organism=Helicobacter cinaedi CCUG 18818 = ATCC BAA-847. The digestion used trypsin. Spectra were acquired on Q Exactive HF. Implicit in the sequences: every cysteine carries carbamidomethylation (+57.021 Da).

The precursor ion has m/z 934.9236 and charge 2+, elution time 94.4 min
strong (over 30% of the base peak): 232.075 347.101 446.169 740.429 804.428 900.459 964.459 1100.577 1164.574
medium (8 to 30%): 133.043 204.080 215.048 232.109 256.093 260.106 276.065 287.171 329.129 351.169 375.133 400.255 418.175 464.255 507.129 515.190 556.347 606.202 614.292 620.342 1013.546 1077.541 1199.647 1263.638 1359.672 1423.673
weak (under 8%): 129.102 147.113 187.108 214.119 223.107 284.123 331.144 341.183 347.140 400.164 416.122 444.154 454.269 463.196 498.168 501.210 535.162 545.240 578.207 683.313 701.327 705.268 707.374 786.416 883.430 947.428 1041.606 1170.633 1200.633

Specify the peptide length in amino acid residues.
A total of 17 residues.

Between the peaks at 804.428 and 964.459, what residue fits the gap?
The interval measures 160.031 and matches cysteine (C) with carbamidomethylation, residue mass 160.031.

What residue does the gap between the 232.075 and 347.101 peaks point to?
Observed difference: 115.026. Matching residue: aspartate (D). Residue mass: 115.027.

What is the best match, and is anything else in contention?
1. ACDVCVSLCPSGVLGM[+15.9949]K, 99%

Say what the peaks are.
| m/z | ion |
|---|---|
| 147.11 | y1 |
| 351.17 | y3 |
| 464.26 | y4 |
| 620.34 | y6 |
| 707.37 | y7 |
| 804.43 | y8 |
| 964.46 | y9 |
| 1077.54 | y10 |
| 1164.57 | y11 |
| 1263.64 | y12 |
| 1423.67 | y13 |
| 232.08 | b2 |
| 347.10 | b3 |
| 446.17 | b4 |
| 606.20 | b5 |
| 705.27 | b6 |
| 129.10 | y1-18 |
| 287.17 | y3-64 |
| 400.26 | y4-64 |
| 556.35 | y6-64 |
| 740.43 | y8-64 |
| 786.42 | y8-18 |
| 900.46 | y9-64 |
| 947.43 | y9-17 |
| 1013.55 | y10-64 |
| 1100.58 | y11-64 |
| 1199.65 | y12-64 |
| 1359.67 | y13-64 |
| 204.08 | a2 |
| 418.18 | a4 |
| 578.21 | a5 |
| 187.11 | internal VS |
| 232.11 | internal VC-28 |
| 260.11 | internal VC |
| 276.07 | internal CD |
| 329.13 | internal CVS-18 |
| 341.18 | internal PSGV |
| 347.14 | internal CVS |
| 375.13 | internal CDV |
| 535.16 | internal CDVC |
| 133.04 | imm C(cam) |